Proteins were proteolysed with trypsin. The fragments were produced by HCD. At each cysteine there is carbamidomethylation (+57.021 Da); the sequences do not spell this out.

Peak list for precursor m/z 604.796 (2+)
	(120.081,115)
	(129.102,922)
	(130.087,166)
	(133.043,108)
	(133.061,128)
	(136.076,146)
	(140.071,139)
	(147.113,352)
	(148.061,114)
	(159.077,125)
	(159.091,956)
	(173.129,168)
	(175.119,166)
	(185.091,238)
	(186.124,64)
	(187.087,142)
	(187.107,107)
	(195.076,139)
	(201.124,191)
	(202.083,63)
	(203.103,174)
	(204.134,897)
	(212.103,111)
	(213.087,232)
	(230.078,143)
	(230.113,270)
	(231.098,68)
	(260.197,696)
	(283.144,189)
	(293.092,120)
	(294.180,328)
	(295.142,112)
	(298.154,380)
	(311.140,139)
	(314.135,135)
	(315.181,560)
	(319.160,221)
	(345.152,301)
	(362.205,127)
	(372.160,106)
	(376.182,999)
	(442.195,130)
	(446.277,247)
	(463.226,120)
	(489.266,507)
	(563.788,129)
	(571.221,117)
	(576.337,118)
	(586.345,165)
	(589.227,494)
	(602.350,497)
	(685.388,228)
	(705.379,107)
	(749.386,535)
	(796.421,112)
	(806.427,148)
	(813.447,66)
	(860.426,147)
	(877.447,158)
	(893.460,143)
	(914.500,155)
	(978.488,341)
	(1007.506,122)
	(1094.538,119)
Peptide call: ETTQM[+15.9949]LLGDGK
Confidence: 99%
Mods: oxidation on M5; Molecular formula: C49H85N13O20S
Explained peaks: 129.102 y1-H2O+, 130.087 y1-NH3+, 147.113 y1+, 186.124 y2-H2O+, 187.107 y2-NH3+, 203.103 a2+, 204.134 y2+, 213.087 b2-H2O+, 230.078 int(GDG), 231.098 b2+, 314.135 b3-H2O+, 319.160 y3+, 376.182 y4+, 442.195 b4-H2O+, 489.266 y5+, 589.227 b5-H2O+, 602.350 y6+, 685.388 y7-CH4SO+, 749.386 y7+, 813.447 y8-CH4SO+, 877.447 y8+, 914.500 y9-CH4SO+, 978.488 y9+